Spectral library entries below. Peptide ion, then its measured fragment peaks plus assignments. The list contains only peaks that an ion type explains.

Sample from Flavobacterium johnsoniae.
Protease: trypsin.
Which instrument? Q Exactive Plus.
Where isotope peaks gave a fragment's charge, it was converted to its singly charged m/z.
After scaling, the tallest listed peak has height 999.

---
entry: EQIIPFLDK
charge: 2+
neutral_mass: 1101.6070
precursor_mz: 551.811
x: [84.0451, 84.0815, 86.0971, 102.0554, 120.0813, 129.1025, 130.0866, 147.1128, 183.1491, 211.1452, 240.0983, 245.1286, 258.1084, 262.1405, 310.1755, 353.1818, 358.2131, 375.2238, 473.2389, 619.3444, 732.4244]
rel: [69, 110, 836, 76, 150, 113, 45, 96, 48, 41, 352, 90, 159, 108, 46, 219, 41, 103, 167, 999, 100]
ion: ["E-H2O immonium", "K-NH3 immonium", "L/I immonium", "a1", "F immonium", "y1-H2O", "y1-NH3", "y1", "IP-CO internal", "IP internal", "b2-H2O", "PF internal", "b2", "y2", "y5++", "b3-H2O", "IPF internal", "y3", "PFLD internal", "y5", "y6"]
Posterior probability: 0.99

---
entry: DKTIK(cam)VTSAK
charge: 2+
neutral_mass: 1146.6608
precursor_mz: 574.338
x: [84.0815, 86.0973, 129.1023, 130.0864, 147.1126, 218.1491, 226.1180, 244.1284, 305.1798, 327.1660, 345.1759, 406.2273, 440.2466, 452.7764, 458.2579, 505.3000, 565.3318, 565.8276, 690.4135, 803.4996, 886.5407, 904.5447, 1032.6436]
rel: [323, 58, 999, 75, 335, 119, 413, 324, 150, 137, 189, 313, 252, 95, 139, 127, 198, 214, 317, 385, 157, 927, 521]
ion: ["K-NH3 immonium", "L/I immonium", "y1-H2O", "y1-NH3", "y1", "y2", "b2-H2O", "b2", "y3", "b3-H2O", "b3", "y4", "b4-H2O", "y8++", "b4", "y5", "precursor-H2O++", "precursor-NH3++", "y6", "y7", "y8-H2O", "y8", "y9"]
Posterior probability: 0.90